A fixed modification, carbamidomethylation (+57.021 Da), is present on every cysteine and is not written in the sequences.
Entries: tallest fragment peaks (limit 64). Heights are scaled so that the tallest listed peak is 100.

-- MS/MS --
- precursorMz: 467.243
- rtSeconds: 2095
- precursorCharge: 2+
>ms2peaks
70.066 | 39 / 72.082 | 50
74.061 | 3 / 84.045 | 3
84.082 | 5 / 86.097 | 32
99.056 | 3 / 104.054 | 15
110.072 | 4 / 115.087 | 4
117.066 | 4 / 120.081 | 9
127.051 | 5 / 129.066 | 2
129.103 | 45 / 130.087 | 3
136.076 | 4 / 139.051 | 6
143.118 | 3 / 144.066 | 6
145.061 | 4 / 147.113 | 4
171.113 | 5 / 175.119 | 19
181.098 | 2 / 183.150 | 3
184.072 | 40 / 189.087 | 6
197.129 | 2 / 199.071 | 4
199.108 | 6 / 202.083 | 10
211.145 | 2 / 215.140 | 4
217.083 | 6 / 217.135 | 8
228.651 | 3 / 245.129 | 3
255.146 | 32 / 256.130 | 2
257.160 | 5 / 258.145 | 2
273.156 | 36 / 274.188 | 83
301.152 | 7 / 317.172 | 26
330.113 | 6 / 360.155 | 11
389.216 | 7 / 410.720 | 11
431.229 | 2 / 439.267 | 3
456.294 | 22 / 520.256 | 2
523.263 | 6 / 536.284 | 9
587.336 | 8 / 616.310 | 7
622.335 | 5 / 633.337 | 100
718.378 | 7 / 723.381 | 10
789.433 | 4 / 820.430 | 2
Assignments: 633.337 = y5; 274.188 = y2; 72.082 = immonium V; 184.072 = b3-H2O; 70.066 = immonium P; 273.156 = a4; 317.172 = y5^2; 175.119 = y1; 360.155 = internal PFD; 202.083 = b3; 536.284 = y4; 120.081 = immonium F; 217.135 = internal PF-CO; 616.310 = y5-NH3; 389.216 = y3; 301.152 = b4; 257.160 = y2-NH3; 127.051 = b2-H2O; 145.061 = b2; 789.433 = y7; 117.066 = a2; 245.129 = internal PF; 197.129 = internal VP
Peptide call: GSGVPFDVR, probability 0.99
Molecular formula: C41H64N12O13 | Intensity explained: 61% | From protein: NADH-quinone oxidoreductase subunit D domain-containing protein (FUG_LOCUS431745, A0A2H3FJ41) | Taxon: Gibberella zeae

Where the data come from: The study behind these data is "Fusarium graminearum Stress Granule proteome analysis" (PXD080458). Biological source: Fusarium graminearum. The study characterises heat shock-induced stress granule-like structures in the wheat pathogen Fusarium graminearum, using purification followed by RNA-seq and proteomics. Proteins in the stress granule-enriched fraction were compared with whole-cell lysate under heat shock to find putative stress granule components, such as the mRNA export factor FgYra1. Sample details: extract: stress granule-enriched fraction. The enzyme used for digestion was trypsin. Data acquired on Q Exactive.